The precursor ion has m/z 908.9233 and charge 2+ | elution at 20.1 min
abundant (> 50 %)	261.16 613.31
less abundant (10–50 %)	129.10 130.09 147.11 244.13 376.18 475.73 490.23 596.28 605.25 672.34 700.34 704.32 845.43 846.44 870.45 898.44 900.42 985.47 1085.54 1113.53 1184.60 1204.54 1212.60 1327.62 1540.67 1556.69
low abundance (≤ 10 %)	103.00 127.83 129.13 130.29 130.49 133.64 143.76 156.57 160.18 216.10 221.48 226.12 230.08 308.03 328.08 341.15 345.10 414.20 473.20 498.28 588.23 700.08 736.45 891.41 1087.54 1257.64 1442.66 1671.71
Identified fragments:
y1+ +K	147.11
y2+ +N	261.16
y3+ +D	376.18
y4+ +N	490.23
y5+ +D	605.25
y6+ +V	704.32
y11+	1204.54
b5+	498.28
b6+ +D	613.31
b7+ +S	700.34
b9+ +PT	898.44
b10+ +S	985.47
b11+ +Q	1113.53
b12+ +V	1212.60
b13+ +D	1327.62
b15+ +ND	1556.69
y1-H2O+	129.10
y1-NH3+	130.09
y2-NH3+	244.13
y4-NH3+	473.20
y5-NH3+	588.23
b6-NH3+	596.28
a7+	672.34
a9+	870.45
a11+	1085.54
a12+	1184.60
precursor-NH3++	900.42
internal-SQ	216.10
internal-ND	230.08
internal-DND	345.10
internal-PTSQ	414.20
Putative IDs: {"RVGANDSPTSQVDNDNK": 0.99}
Elemental formula: C71H117N25O31
Calculated monoisotopic mass: 1815.8347 Da

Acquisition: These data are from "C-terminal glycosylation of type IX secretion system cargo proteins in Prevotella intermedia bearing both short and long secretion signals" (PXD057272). This one is from Prevotella intermedia ATCC 25611 = DSM 20706. Sample details: strain: ATCC 25611; medium: brain-heart infusion and tryptic soy broth with hemin, vitamin K and cysteine; time: 24 h growth. Enzymatic digestion was performed using trypsin. The mass spectrometer was Orbitrap Fusion Lumos.